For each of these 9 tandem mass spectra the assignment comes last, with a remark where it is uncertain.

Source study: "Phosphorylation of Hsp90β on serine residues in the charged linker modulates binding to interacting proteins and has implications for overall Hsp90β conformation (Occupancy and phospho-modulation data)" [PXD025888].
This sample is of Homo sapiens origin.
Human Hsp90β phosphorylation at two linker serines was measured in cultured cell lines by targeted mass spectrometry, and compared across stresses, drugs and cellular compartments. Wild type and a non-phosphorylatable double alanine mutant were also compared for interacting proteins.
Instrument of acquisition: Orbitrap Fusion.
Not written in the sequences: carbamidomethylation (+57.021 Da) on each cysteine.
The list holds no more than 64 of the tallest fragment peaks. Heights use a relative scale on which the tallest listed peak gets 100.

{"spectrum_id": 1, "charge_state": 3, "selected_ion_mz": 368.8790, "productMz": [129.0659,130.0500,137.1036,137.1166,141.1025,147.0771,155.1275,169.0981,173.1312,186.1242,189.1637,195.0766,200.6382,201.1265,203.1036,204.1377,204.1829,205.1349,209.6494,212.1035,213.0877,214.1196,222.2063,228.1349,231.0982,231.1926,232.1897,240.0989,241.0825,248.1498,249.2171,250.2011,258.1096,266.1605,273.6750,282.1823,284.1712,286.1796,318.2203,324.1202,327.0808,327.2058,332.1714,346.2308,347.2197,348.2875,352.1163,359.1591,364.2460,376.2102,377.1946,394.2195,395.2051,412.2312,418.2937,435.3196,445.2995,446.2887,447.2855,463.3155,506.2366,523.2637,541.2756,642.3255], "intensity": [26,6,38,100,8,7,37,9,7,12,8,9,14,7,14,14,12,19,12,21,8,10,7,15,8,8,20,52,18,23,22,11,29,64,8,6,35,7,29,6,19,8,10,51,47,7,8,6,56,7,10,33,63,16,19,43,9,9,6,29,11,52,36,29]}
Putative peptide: K[Label:13C(6)15N(2)]LNVTEQEK[Label:13C(6)15N(2)]
Certainty: very high, 99%
Cleavages seen: 7 of 8 | Protein match: Alpha-enolase (ENO1, P06733) | Organism: Homo sapiens | Neutral mass: 1103.615 Da
What each peak is:
y1-H2O	137.1166
y2-H2O	266.1605
y3-NH3	395.2051
b3	364.2460
EQ-H2O internal	240.0989
y4-H2O	523.2637
b3-H2O	346.2308
b3-NH3	347.2197
a4	435.3196
y1	155.1275
y4	541.2756
y2	284.1712
y3-H2O	394.2195
b4	463.3155
y5	642.3255
EQ internal	258.1096
b2-H2O	232.1897
y3	412.2312
LN internal	228.1349
TE-CO internal	203.1036
NV-CO internal	186.1242
b2	250.2011
NV internal	214.1196
b4-NH3	446.2887
b4-H2O	445.2995
TE internal	231.0982
LNV internal	327.2058
TE-H2O internal	213.0877
VT-CO internal	173.1312
VT internal	201.1265
a2	222.2063
TEQ internal	359.1591

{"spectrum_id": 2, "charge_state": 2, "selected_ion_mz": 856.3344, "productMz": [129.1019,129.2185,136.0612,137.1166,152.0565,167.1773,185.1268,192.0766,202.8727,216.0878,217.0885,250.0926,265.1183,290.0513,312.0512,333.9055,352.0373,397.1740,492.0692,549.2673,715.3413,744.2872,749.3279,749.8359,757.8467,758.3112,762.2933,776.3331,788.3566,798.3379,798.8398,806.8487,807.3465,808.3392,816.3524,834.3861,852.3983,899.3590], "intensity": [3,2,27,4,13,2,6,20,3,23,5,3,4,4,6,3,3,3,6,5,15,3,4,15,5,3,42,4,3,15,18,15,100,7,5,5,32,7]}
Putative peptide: unassigned
Neutral mass: 1710.654 Da

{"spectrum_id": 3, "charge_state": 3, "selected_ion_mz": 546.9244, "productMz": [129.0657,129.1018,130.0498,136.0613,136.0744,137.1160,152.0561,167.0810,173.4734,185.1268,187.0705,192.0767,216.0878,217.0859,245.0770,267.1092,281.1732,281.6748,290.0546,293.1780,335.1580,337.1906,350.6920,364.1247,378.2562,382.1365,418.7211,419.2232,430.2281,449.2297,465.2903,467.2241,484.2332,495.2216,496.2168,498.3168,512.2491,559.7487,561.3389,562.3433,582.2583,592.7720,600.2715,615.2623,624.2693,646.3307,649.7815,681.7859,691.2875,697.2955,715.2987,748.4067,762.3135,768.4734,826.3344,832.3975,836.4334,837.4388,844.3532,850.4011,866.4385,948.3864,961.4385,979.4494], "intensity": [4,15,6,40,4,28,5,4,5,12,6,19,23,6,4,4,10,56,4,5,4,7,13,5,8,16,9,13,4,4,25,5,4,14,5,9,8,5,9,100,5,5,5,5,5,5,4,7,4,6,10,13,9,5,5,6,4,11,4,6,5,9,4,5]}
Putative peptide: K[Label:13C(6)15N(2)]LTS[Phospho]DEEGEPSGK[Label:13C(6)15N(2)]R[Label:13C(6)15N(4)]
Certainty: moderate, 65%
Alternative assignments: K[Label:13C(6)15N(2)]LT[Phospho]SDEEGEPSGK[Label:13C(6)15N(2)]R[Label:13C(6)15N(4)] - very low, 35%
Localization is not certain.
Protein match: RNA polymerase-associated protein LEO1 (LEO1, Q8WVC0) | Organism: Homo sapiens | Neutral mass: 1637.751 Da
What each peak is (best match):
y5	562.3433
y5^2	281.6748
y4	465.2903
LTS[Phospho] internal	382.1365
y7	748.4067
y1	185.1268
SGK[Label:13C(6)15N(2)] internal	281.1732
b6	762.3135
b8	948.3864
y3	378.2562
y6-H2O^2	337.1906
EG internal	187.0705
DE-CO internal	217.0859
b8-H3PO4	850.4011
b5-H2O	615.2623
b9-H3PO4	979.4494
LTS[Phospho]-H2O internal	364.1247
y8-H2O^2	430.2281
DE internal	245.0770

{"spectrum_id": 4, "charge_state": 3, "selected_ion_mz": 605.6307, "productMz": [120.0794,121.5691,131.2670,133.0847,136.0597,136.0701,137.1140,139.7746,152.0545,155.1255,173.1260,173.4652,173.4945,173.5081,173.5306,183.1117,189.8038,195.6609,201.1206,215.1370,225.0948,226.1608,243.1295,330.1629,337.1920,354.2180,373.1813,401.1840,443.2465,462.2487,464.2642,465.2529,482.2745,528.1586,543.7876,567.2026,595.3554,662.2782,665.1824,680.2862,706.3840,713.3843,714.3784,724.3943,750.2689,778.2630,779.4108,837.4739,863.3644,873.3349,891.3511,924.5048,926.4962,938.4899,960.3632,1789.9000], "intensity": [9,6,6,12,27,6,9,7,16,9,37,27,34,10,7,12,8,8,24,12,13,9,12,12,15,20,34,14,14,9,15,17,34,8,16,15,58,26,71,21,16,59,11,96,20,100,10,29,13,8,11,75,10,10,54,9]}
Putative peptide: HSS[Phospho]TGDLLSLELQQAK[Label:13C(6)15N(2)]
Certainty: moderate, 75%
Alternative assignments: HSST[Phospho]GDLLSLELQQAK[Label:13C(6)15N(2)] - very low, 20%; HS[Phospho]STGDLLSLELQQAK[Label:13C(6)15N(2)] - very low, 5%
Localization is not certain.
Protein match: Roquin-2 (RC3H2, Q9HBD1) | Organism: Homo sapiens | Neutral mass: 1813.870 Da
What each peak is (best match):
b7	778.2630
y6	724.3943
y8	924.5048
b6	665.1824
y5	595.3554
b9-H2O	960.3632
LS-CO internal	173.1260
y4	482.2745
y7	837.4739
LS internal	201.1206
b7-H3PO4	680.2862
y3	354.2180
a7	750.2689
y4-NH3	465.2529
y6-H2O	706.3840
y4-H2O	464.2642
b6-H3PO4	567.2026
y3-NH3	337.1920
LSLE internal	443.2465
b2	225.0948
a8	863.3644
SLE internal	330.1629
LE-CO internal	215.1370
LE internal	243.1295
LS-H2O internal	183.1117
b8	891.3511
y2	226.1608
y1	155.1255
y1-H2O	137.1140
b8-H2O	873.3349

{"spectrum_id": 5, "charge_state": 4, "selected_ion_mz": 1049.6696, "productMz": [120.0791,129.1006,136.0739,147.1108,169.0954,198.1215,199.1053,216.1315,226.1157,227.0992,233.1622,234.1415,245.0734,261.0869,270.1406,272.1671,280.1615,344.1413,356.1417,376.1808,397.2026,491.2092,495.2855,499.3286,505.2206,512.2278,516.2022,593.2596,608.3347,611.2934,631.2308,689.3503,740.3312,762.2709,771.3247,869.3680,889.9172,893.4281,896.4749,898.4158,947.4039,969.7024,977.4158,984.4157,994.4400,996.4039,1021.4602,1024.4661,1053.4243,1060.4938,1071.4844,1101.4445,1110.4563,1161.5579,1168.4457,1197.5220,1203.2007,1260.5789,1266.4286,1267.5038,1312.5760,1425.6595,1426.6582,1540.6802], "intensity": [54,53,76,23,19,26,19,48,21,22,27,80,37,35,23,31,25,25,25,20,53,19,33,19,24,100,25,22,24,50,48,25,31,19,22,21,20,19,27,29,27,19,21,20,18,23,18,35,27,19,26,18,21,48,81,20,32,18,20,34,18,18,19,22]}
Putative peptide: unknown
Neutral mass: 4194.649 Da

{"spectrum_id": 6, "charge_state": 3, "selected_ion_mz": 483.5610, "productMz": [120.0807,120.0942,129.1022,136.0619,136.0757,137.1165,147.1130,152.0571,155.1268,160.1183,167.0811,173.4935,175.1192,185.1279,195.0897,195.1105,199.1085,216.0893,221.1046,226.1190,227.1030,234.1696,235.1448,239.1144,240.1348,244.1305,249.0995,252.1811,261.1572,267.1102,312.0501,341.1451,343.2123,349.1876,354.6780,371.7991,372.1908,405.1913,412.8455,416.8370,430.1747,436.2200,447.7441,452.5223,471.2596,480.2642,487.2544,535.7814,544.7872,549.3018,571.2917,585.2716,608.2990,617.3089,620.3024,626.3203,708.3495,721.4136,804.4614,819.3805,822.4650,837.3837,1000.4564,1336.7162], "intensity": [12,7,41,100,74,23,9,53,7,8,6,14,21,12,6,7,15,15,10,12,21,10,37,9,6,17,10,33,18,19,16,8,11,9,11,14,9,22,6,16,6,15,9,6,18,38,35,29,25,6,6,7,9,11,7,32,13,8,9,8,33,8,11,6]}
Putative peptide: VYEHTSR[Label:13C(6)15N(4)]FS[Phospho]PK[Label:13C(6)15N(2)]
Certainty: high, 90%
Alternative assignments: VYEHTS[Phospho]R[Label:13C(6)15N(4)]FSPK[Label:13C(6)15N(2)] - very low, 10%
Localization is not certain.
Cleavages seen: 3 of 10 | Protein match: Transcriptional regulator ATRX (ATRX, P46100) | Organism: Homo sapiens | Neutral mass: 1447.661 Da
What each peak is (best match):
immonium Y	136.0757
y8-H3PO4^2	480.2642
a2	235.1448
y2	252.1811
y7-H3PO4	822.4650
y10-H3PO4^2	626.3203
y9-H3PO4^2	544.7872
y1-H2O	137.1165
immonium F	120.0807
y2-H2O	234.1696
y6-H3PO4	721.4136
y6	819.3805
y1	155.1268
y9-NH3^2	585.2716
YEH internal	430.1747

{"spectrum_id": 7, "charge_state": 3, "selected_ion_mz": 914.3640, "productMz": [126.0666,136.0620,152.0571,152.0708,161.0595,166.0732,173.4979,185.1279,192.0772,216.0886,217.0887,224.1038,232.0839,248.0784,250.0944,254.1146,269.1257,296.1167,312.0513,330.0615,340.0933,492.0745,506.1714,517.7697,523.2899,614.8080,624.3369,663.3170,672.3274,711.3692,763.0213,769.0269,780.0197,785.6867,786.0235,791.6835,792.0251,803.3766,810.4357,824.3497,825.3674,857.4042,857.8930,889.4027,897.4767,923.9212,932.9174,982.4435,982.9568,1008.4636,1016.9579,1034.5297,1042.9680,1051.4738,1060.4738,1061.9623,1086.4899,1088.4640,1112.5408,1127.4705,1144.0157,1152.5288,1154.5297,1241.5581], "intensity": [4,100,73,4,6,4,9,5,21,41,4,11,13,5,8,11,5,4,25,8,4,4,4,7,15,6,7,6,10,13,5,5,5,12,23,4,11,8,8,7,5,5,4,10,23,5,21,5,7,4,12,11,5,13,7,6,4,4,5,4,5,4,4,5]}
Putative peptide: ATS[Phospho]PSSS[Phospho]VSGDFDDGHHSVSTPGPSR[Label:13C(6)15N(4)]
Certainty: moderate, 70%
Alternative assignments: AT[Phospho]SPSSS[Phospho]VSGDFDDGHHSVSTPGPSR[Label:13C(6)15N(4)] - very low, 10%; ATS[Phospho]PSS[Phospho]SVSGDFDDGHHSVSTPGPSR[Label:13C(6)15N(4)] - very low, 10%; none of these - very low, 10%
Localization is not certain.
Protein match: Protein polybromo-1 (PBRM1, Q86U86) | Organism: Homo sapiens | Neutral mass: 2740.070 Da
What each peak is (best match):
y9	897.4767
y18^2	932.9174
y5	523.2899
y7	711.3692
y20-H3PO4^2	1016.9579
y10	1034.5297
y13^2	672.3274
y17^2	889.4027
y15^2	803.3766
y8	810.4357
y19^2 isotope	982.9568
y10^2	517.7697
y6	624.3369
y21-H3PO4^2	1060.4738
y13-H2O^2	663.3170
y12^2	614.8080
y19^2	982.4435
y18-H2O^2	923.9212
y1	185.1279
b3	340.0933
b5-H2O	506.1714
y23-H3PO4^2	1152.5288

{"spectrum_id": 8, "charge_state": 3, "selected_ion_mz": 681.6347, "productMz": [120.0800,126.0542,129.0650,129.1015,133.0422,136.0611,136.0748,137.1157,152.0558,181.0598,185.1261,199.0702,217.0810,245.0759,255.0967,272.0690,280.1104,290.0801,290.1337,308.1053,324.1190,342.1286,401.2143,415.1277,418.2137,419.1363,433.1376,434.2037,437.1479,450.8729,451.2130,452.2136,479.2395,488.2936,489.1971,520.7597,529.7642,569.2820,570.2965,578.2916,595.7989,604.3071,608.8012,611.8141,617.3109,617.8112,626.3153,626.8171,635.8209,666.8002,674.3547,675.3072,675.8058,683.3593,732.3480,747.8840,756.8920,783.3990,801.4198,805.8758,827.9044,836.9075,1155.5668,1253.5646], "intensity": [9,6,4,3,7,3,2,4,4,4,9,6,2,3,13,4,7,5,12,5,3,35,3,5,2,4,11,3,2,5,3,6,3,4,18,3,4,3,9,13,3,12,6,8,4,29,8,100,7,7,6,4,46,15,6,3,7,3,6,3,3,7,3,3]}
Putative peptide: [Acetyl]-TECFLPPTSS[Phospho]PSEHR[Label:13C(6)15N(4)]R[Label:13C(6)15N(4)]
Certainty: moderate, 70%
Alternative assignments: [Acetyl]-TECFLPPTS[Phospho]SPSEHR[Label:13C(6)15N(4)]R[Label:13C(6)15N(4)] - very low, 25%
Localization is not certain.
Protein match: RalA-binding protein 1 (RALBP1, Q15311) | Organism: Homo sapiens | Neutral mass: 2041.882 Da
What each peak is (best match):
y11-H3PO4^2	626.8171
y11^2	675.8058
y12-H3PO4^2	683.3593
b2-H2O	255.0967
y10-H3PO4^2	578.2916
b3	433.1376
immonium F	120.0800
y1	185.1261
y13-H3PO4^2	756.8920
y14-H3PO4^2	836.9075
y11-H2O^2	666.8002
immonium C(cam)	133.0422
CF-CO internal	280.1104
y6	801.4198
SE-H2O internal	199.0702
y12^2	732.3480
b3-H2O	415.1277
EC internal	290.0801
CF internal	308.1053
y9-H3PO4^2	529.7642
EC-H2O internal	272.0690
y3	488.2936
ECF-H2O internal	419.1363
y10-H3PO4	1155.5668
y13^2	805.8758
y6^2	401.2143
y8-H3PO4^2	479.2395
ECF internal	437.1479
SE internal	217.0810

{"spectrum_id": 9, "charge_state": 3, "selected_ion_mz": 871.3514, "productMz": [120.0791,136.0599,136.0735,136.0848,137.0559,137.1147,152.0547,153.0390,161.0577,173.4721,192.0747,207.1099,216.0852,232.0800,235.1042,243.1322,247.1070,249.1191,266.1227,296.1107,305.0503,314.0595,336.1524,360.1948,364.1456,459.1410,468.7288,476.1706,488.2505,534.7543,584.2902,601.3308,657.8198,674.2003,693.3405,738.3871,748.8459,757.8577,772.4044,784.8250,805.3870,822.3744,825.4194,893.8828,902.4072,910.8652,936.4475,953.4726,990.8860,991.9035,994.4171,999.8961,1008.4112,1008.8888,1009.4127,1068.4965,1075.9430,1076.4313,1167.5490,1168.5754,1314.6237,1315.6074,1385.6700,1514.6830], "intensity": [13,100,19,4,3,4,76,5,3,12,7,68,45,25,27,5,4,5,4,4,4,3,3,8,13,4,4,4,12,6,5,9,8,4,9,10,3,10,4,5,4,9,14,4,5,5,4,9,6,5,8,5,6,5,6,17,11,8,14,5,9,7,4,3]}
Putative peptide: SFEYS[Phospho]DCEEAFVDQSHLQANR
Certainty: very high, 99%
Cleavages seen: 15 of 20 | Protein match: Zinc finger protein 121 (ZNF121, P58317) | Organism: Homo sapiens | Neutral mass: 2611.032 Da
What each peak is:
a2	207.1099
b2	235.1042
immonium Y	136.0735
y9	1068.4965
y10	1167.5490
y7	825.4194
immonium F	120.0791
b3	364.1456
y4	488.2505
y18-H3PO4^2	1075.9430
y6	738.3871
y13^2	757.8577
y5	601.3308
y8	953.4726
y11	1314.6237
y12^2	693.3405
y14^2	822.3744
y18-H3PO4^2 isotope	1076.4313
y3	360.1948
y11^2	657.8198
y17-H3PO4^2	994.4171
y11 isotope	1315.6074
y9^2	534.7543
y10^2	584.2902
y15^2	902.4072
y8-NH3^2	468.7288
y12	1385.6700
y15-NH3^2	893.8828
y8-NH3	936.4475
y13-H2O^2	748.8459
y13	1514.6830
a3	336.1524